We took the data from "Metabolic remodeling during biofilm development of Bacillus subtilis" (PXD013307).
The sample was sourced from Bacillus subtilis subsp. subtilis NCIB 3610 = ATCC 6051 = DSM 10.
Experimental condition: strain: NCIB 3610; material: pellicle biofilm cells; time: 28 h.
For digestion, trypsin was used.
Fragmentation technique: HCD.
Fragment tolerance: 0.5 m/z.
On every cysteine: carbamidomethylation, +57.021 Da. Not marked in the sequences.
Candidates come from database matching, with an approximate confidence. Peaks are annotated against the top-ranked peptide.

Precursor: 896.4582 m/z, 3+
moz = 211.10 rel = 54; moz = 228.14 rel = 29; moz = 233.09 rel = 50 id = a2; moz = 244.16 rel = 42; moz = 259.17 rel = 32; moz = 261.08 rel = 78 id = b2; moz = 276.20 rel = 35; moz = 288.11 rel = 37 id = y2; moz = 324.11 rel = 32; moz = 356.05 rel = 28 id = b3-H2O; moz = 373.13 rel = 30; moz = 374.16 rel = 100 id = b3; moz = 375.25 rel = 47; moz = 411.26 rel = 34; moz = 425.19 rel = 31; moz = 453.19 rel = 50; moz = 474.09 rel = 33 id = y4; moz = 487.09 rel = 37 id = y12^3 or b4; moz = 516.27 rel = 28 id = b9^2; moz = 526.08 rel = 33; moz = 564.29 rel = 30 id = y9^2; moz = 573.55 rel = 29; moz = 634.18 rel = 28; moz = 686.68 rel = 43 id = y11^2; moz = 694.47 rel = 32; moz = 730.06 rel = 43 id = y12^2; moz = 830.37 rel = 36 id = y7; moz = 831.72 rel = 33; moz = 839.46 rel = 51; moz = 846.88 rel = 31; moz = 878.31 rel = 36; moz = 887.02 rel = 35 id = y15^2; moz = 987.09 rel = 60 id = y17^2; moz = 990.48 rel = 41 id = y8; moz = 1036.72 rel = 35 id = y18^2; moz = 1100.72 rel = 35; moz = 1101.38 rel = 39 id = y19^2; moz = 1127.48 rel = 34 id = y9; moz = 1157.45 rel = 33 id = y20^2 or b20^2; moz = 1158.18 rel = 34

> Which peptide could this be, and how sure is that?
  YPLIEVTVDQASPFHCLNEVSIR (firm, 99%)

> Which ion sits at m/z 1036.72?
The annotation at m/z 1036.72 is y18^2, which stands for the last 18 residues (VTVDQASPFHCLNEVSIR), charge 2+.

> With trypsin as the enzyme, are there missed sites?
The peptide contains none.

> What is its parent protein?
NAD kinase 2 (nadK2, O34934), residues 107 to 129.

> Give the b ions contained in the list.
b2, b3 and b9.